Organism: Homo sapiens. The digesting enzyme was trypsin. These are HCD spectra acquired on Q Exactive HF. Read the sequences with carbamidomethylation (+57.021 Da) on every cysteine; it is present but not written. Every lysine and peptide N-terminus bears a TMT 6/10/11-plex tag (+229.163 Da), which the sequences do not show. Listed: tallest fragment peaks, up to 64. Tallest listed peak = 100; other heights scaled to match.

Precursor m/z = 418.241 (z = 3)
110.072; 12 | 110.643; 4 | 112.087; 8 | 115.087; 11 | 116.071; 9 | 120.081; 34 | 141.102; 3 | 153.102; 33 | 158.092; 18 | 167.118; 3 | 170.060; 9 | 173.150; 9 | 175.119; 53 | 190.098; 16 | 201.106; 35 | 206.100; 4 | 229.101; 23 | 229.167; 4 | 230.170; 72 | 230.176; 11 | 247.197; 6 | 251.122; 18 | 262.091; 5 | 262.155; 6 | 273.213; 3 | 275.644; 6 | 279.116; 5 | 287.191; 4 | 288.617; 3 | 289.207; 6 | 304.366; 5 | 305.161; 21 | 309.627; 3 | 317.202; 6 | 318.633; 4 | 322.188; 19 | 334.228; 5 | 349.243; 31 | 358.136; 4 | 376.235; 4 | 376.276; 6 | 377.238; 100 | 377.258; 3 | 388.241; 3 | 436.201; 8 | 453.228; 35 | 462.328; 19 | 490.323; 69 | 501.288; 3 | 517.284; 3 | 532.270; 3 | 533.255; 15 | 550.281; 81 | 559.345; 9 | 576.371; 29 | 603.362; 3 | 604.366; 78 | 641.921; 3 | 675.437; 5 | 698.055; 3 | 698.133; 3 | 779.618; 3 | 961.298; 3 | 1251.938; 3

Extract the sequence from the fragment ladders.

The 3+ precursor ion, m/z 418.241, has neutral mass 1251.701 Da.

y ladder from the C-terminus, baseline water + proton = 19.018:
y1 175.119: +156.101 = R
y2 322.188: +147.069 = F
y3 453.228: +131.040 = M
y4 550.281: +97.053 = P
Going from the last y ion to the whole peptide (MH+): 702.43 = an unresolved gap

b ions in order from the N-terminus, measured from a proton (1.007):
b1 377.238: +376.231 = F with the terminal +229.16
b2 490.323: +113.085 = L/I
b3 604.366: +114.043 = N

b 604.366 plus y 550.281 differs from the neutral mass plus two protons by 99.07 = V

Matched to FLNVPMFR, 1251.700 Da calc. Note that the steps do not separate L from I.

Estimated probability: 99%
Fragment assignments: 175.119 is y1 | 322.188 is y2 | 453.228 is y3 | 550.281 is y4 | 275.644 is y4^2+ | 377.238 is b1 | 490.323 is b2 | 604.366 is b3 | 158.092 is y1-17 | 305.161 is y2-17 | 436.201 is y3-17 | 532.270 is y4-18 | 533.255 is y4-17 | 349.243 is a1 | 462.328 is a2 | 576.371 is a3 | 201.106 is internal PM-28 | 229.101 is internal PM | 251.122 is internal MF-28 | 279.116 is internal MF | 112.087 is R-17 immonium | 120.081 is F immonium | 230.170 is cleaved tag